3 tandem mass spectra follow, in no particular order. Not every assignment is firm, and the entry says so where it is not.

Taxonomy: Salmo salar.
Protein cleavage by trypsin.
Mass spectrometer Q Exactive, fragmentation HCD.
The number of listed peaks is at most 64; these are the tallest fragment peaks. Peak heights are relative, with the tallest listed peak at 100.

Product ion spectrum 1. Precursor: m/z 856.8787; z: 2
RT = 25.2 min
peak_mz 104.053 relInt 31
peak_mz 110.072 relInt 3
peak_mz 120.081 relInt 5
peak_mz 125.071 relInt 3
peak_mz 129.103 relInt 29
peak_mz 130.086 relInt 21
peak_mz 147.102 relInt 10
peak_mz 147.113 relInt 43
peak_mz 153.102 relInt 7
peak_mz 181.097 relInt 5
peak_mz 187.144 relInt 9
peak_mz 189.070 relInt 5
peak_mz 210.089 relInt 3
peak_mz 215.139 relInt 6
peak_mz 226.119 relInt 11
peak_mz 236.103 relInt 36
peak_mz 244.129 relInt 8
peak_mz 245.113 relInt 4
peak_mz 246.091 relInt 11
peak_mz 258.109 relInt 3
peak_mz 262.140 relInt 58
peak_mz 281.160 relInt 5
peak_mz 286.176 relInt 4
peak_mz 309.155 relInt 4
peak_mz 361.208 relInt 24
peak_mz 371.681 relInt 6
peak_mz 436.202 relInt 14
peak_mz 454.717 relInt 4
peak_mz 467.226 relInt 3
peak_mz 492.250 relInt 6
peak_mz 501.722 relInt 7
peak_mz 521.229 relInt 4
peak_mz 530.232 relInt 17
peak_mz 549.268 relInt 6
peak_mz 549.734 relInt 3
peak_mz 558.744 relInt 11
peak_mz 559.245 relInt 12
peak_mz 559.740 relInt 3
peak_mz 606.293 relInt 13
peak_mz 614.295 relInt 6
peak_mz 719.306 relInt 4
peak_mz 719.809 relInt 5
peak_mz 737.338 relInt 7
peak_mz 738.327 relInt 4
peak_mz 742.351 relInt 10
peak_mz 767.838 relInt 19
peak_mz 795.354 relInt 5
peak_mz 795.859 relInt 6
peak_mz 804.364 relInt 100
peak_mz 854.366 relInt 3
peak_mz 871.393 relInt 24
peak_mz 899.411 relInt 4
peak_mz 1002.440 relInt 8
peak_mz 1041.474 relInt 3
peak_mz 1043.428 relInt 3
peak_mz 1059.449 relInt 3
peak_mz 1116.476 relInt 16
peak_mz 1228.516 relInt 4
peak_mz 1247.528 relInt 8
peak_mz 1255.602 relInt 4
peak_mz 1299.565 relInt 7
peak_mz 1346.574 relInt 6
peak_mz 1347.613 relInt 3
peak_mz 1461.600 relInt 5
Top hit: (cam)-MPQASFQEMGGMVDK
Confidence: 85%
Elemental formula: C71H113N19O24S3; Mass error: +3.5 ppm
Labelled peaks:
peak_mz 104.053 relInt 31 label immonium M
peak_mz 110.072 relInt 3 label ?
peak_mz 120.081 relInt 5 label immonium F
peak_mz 125.071 relInt 3 label ?
peak_mz 129.103 relInt 29 label y1-H2O
peak_mz 130.086 relInt 21 label y1-NH3
peak_mz 147.102 relInt 10 label ?
peak_mz 147.113 relInt 43 label y1
peak_mz 153.102 relInt 7 label ?
peak_mz 181.097 relInt 5 label ?
peak_mz 187.144 relInt 9 label ?
peak_mz 189.070 relInt 5 label b1
peak_mz 210.089 relInt 3 label ?
peak_mz 215.139 relInt 6 label ?
peak_mz 226.119 relInt 11 label ?
peak_mz 236.103 relInt 36 label ?
peak_mz 244.129 relInt 8 label y2-H2O
peak_mz 245.113 relInt 4 label y2-NH3
peak_mz 246.091 relInt 11 label internal-MGG
peak_mz 258.109 relInt 3 label ?
peak_mz 262.140 relInt 58 label y2
peak_mz 281.160 relInt 5 label ?
peak_mz 286.176 relInt 4 label ?
peak_mz 309.155 relInt 4 label ?
peak_mz 361.208 relInt 24 label y3
peak_mz 371.681 relInt 6 label ?
peak_mz 436.202 relInt 14 label ?
peak_mz 454.717 relInt 4 label ?
peak_mz 467.226 relInt 3 label ?
peak_mz 492.250 relInt 6 label y4
peak_mz 501.722 relInt 7 label ?
peak_mz 521.229 relInt 4 label ?
peak_mz 530.232 relInt 17 label ?
peak_mz 549.268 relInt 6 label y5
peak_mz 549.734 relInt 3 label ?
peak_mz 558.744 relInt 11 label ?
peak_mz 559.245 relInt 12 label ?
peak_mz 559.740 relInt 3 label ?
peak_mz 606.293 relInt 13 label y6
peak_mz 614.295 relInt 6 label ?
peak_mz 719.306 relInt 4 label ?
peak_mz 719.809 relInt 5 label ?
peak_mz 737.338 relInt 7 label y7
peak_mz 738.327 relInt 4 label ?
peak_mz 742.351 relInt 10 label ?
peak_mz 767.838 relInt 19 label ?
peak_mz 795.354 relInt 5 label ?
peak_mz 795.859 relInt 6 label ?
peak_mz 804.364 relInt 100 label ?
peak_mz 854.366 relInt 3 label ?
peak_mz 871.393 relInt 24 label ?
peak_mz 899.411 relInt 4 label ?
peak_mz 1002.440 relInt 8 label ?
peak_mz 1041.474 relInt 3 label ?
peak_mz 1043.428 relInt 3 label ?
peak_mz 1059.449 relInt 3 label ?
peak_mz 1116.476 relInt 16 label ?
peak_mz 1228.516 relInt 4 label ?
peak_mz 1247.528 relInt 8 label ?
peak_mz 1255.602 relInt 4 label ?
peak_mz 1299.565 relInt 7 label y12
peak_mz 1346.574 relInt 6 label ?
peak_mz 1347.613 relInt 3 label ?
peak_mz 1461.600 relInt 5 label ?

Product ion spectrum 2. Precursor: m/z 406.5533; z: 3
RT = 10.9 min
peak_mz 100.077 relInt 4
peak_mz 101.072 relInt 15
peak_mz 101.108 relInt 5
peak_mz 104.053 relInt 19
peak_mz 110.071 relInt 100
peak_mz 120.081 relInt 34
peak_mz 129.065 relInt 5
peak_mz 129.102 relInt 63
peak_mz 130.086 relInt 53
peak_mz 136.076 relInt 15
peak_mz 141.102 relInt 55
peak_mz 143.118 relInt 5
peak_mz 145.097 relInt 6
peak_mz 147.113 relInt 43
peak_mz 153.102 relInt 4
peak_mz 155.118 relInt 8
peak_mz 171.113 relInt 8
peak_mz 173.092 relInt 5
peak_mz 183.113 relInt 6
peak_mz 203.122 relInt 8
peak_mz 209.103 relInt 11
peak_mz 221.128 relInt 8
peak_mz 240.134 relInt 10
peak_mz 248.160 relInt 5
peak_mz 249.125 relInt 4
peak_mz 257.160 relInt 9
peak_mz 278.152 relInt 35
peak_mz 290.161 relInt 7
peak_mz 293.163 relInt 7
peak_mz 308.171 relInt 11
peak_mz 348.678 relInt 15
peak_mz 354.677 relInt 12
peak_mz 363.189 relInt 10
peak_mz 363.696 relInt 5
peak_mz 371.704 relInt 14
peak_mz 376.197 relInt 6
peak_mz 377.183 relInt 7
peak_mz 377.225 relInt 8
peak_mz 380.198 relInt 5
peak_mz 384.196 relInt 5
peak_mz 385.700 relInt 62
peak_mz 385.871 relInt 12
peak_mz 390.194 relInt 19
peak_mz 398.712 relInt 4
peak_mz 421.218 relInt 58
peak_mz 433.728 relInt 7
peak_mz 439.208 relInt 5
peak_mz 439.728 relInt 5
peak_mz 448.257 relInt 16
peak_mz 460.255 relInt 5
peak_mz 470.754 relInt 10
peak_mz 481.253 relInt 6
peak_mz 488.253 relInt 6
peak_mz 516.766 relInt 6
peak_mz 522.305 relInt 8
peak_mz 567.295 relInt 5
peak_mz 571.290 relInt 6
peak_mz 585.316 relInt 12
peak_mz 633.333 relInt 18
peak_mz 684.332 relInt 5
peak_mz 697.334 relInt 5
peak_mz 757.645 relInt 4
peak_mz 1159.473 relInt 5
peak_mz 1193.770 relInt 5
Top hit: K(cam)ATFQHAVMK
Confidence: 75%
Next best: (cam)-KATFQHAVMK (15%)
Positional isomers that this scan does not fully resolve.
Labelled peaks for the first candidate:
peak_mz 100.077 relInt 4 label ?
peak_mz 101.072 relInt 15 label immonium Q
peak_mz 101.108 relInt 5 label immonium K
peak_mz 104.053 relInt 19 label immonium M
peak_mz 110.071 relInt 100 label immonium H
peak_mz 120.081 relInt 34 label b2-H2O^2
peak_mz 129.065 relInt 5 label ?
peak_mz 129.102 relInt 63 label y1-H2O
peak_mz 130.086 relInt 53 label y1-NH3
peak_mz 136.076 relInt 15 label ?
peak_mz 141.102 relInt 55 label ?
peak_mz 143.118 relInt 5 label internal-AV-CO
peak_mz 145.097 relInt 6 label internal-AT-CO
peak_mz 147.113 relInt 43 label y1
peak_mz 153.102 relInt 4 label ?
peak_mz 155.118 relInt 8 label ?
peak_mz 171.113 relInt 8 label internal-AV
peak_mz 173.092 relInt 5 label internal-AT
peak_mz 183.113 relInt 6 label ?
peak_mz 203.122 relInt 8 label ?
peak_mz 209.103 relInt 11 label internal-HA
peak_mz 221.128 relInt 8 label ?
peak_mz 240.134 relInt 10 label b2-NH3
peak_mz 248.160 relInt 5 label ?
peak_mz 249.125 relInt 4 label ?
peak_mz 257.160 relInt 9 label b2
peak_mz 278.152 relInt 35 label y2
peak_mz 290.161 relInt 7 label ?
peak_mz 293.163 relInt 7 label y5^2
peak_mz 308.171 relInt 11 label internal-HAV
peak_mz 348.678 relInt 15 label y6-NH3^2
peak_mz 354.677 relInt 12 label ?
peak_mz 363.189 relInt 10 label ?
peak_mz 363.696 relInt 5 label ?
peak_mz 371.704 relInt 14 label ?
peak_mz 376.197 relInt 6 label ?
peak_mz 377.183 relInt 7 label b6-NH3^2
peak_mz 377.225 relInt 8 label y3
peak_mz 380.198 relInt 5 label ?
peak_mz 384.196 relInt 5 label ?
peak_mz 385.700 relInt 62 label b6^2
peak_mz 385.871 relInt 12 label ?
peak_mz 390.194 relInt 19 label ?
peak_mz 398.712 relInt 4 label ?
peak_mz 421.218 relInt 58 label b7^2
peak_mz 433.728 relInt 7 label ?
peak_mz 439.208 relInt 5 label internal-HAVM
peak_mz 439.728 relInt 5 label ?
peak_mz 448.257 relInt 16 label y4
peak_mz 460.255 relInt 5 label ?
peak_mz 470.754 relInt 10 label b8^2
peak_mz 481.253 relInt 6 label y8^2
peak_mz 488.253 relInt 6 label b4-NH3
peak_mz 516.766 relInt 6 label y9^2
peak_mz 522.305 relInt 8 label ?
peak_mz 567.295 relInt 5 label ?
peak_mz 571.290 relInt 6 label ?
peak_mz 585.316 relInt 12 label y5
peak_mz 633.333 relInt 18 label b5
peak_mz 684.332 relInt 5 label ?
peak_mz 697.334 relInt 5 label ?
peak_mz 757.645 relInt 4 label ?
peak_mz 1159.473 relInt 5 label ?
peak_mz 1193.770 relInt 5 label ?

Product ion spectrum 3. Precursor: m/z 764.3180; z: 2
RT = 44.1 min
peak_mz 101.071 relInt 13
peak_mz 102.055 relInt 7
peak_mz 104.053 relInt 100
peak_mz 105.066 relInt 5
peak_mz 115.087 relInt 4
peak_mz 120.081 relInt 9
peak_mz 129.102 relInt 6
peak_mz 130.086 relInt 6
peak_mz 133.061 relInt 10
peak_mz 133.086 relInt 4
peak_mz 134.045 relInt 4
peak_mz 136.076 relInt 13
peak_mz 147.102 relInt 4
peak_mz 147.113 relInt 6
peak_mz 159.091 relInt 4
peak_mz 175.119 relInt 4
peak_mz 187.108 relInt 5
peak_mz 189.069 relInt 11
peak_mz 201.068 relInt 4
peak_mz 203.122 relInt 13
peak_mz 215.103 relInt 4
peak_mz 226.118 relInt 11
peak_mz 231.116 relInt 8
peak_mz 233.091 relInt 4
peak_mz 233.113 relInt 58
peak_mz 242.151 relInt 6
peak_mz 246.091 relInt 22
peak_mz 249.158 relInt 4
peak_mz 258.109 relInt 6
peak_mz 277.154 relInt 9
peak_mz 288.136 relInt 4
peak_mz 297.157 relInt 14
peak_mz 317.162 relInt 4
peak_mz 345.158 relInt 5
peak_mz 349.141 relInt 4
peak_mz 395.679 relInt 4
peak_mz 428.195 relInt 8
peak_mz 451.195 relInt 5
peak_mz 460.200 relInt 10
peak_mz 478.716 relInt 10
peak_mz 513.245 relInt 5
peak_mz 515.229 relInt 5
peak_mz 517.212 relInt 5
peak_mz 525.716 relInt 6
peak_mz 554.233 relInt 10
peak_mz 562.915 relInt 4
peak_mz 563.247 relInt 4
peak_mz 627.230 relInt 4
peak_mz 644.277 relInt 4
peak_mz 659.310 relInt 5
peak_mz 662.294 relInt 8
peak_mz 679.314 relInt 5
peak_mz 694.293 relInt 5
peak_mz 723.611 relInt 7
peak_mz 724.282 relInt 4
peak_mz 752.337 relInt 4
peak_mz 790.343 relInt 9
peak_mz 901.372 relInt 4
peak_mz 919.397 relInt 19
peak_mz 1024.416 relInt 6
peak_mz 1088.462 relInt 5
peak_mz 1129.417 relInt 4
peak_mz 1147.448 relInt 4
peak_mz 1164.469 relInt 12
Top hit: MPQASFQEMGGMVD
Confidence: 99%
Elemental formula: C63H98N16O22S3; Mass error: +0.7 ppm; Cleavage: one end was not made by the enzyme
Labelled peaks:
peak_mz 101.071 relInt 13 label immonium Q
peak_mz 102.055 relInt 7 label immonium E
peak_mz 104.053 relInt 100 label immonium M
peak_mz 105.066 relInt 5 label ?
peak_mz 115.087 relInt 4 label ?
peak_mz 120.081 relInt 9 label immonium F
peak_mz 129.102 relInt 6 label ?
peak_mz 130.086 relInt 6 label ?
peak_mz 133.061 relInt 10 label ?
peak_mz 133.086 relInt 4 label ?
peak_mz 134.045 relInt 4 label y1
peak_mz 136.076 relInt 13 label ?
peak_mz 147.102 relInt 4 label ?
peak_mz 147.113 relInt 6 label ?
peak_mz 159.091 relInt 4 label ?
peak_mz 175.119 relInt 4 label ?
peak_mz 187.108 relInt 5 label ?
peak_mz 189.069 relInt 11 label internal-MG
peak_mz 201.068 relInt 4 label ?
peak_mz 203.122 relInt 13 label internal-MV-CO
peak_mz 215.103 relInt 4 label y2-H2O
peak_mz 226.118 relInt 11 label internal-PQ
peak_mz 231.116 relInt 8 label internal-MV
peak_mz 233.091 relInt 4 label ?
peak_mz 233.113 relInt 58 label y2
peak_mz 242.151 relInt 6 label ?
peak_mz 246.091 relInt 22 label internal-MGG
peak_mz 249.158 relInt 4 label ?
peak_mz 258.109 relInt 6 label internal-QE
peak_mz 277.154 relInt 9 label ?
peak_mz 288.136 relInt 4 label internal-GMV
peak_mz 297.157 relInt 14 label internal-PQA
peak_mz 317.162 relInt 4 label ?
peak_mz 345.158 relInt 5 label internal-GGMV
peak_mz 349.141 relInt 4 label ?
peak_mz 395.679 relInt 4 label ?
peak_mz 428.195 relInt 8 label b4
peak_mz 451.195 relInt 5 label ?
peak_mz 460.200 relInt 10 label ?
peak_mz 478.716 relInt 10 label ?
peak_mz 513.245 relInt 5 label ?
peak_mz 515.229 relInt 5 label b5
peak_mz 517.212 relInt 5 label ?
peak_mz 525.716 relInt 6 label ?
peak_mz 554.233 relInt 10 label ?
peak_mz 562.915 relInt 4 label ?
peak_mz 563.247 relInt 4 label ?
peak_mz 627.230 relInt 4 label ?
peak_mz 644.277 relInt 4 label b6-H2O
peak_mz 659.310 relInt 5 label internal-PQASFQ
peak_mz 662.294 relInt 8 label b6
peak_mz 679.314 relInt 5 label ?
peak_mz 694.293 relInt 5 label ?
peak_mz 723.611 relInt 7 label ?
peak_mz 724.282 relInt 4 label ?
peak_mz 752.337 relInt 4 label ?
peak_mz 790.343 relInt 9 label b7
peak_mz 901.372 relInt 4 label b8-H2O
peak_mz 919.397 relInt 19 label b8
peak_mz 1024.416 relInt 6 label ?
peak_mz 1088.462 relInt 5 label ?
peak_mz 1129.417 relInt 4 label ?
peak_mz 1147.448 relInt 4 label b11-NH3
peak_mz 1164.469 relInt 12 label b11